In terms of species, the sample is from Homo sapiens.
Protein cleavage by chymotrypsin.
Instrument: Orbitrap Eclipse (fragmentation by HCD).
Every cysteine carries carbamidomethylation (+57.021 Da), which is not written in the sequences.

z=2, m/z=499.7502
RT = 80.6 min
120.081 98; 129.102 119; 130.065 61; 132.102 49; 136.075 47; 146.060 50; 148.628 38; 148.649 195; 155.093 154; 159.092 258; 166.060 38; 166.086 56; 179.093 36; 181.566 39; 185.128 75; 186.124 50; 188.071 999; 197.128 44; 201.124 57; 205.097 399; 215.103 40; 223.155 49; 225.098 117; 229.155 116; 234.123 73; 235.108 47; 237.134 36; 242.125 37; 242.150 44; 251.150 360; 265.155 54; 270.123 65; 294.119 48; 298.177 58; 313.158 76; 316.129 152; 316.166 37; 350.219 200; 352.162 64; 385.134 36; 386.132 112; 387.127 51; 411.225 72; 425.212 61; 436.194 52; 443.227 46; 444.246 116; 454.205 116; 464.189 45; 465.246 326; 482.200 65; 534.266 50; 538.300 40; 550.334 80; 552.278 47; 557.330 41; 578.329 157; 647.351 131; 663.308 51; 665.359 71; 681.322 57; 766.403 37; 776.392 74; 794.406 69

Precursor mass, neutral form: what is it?
That works out to 997.486 Da: (m/z − 1.00728) × 2.

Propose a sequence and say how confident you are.
LHVDISEW
Conf.: confident

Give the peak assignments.
mz,ion
159.092,imm W
205.097,y_1
223.155,a_2
251.150,b_2
316.129,y_2-H2O
350.219,b_3
352.162,int HVD
465.246,b_4
550.334,a_5
578.329,b_5
647.351,b_6-H2O
665.359,b_6
776.392,b_7-H2O
794.406,b_7

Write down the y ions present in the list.
y1.

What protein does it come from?
Dihydropyrimidinase-related protein 2 (DPYSL2, Q16555), residues 137 to 144.

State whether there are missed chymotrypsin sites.
n = 1; after L1.

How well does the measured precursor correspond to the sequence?
The mass error is -1.0 ppm, as the calculated m/z is 499.7507.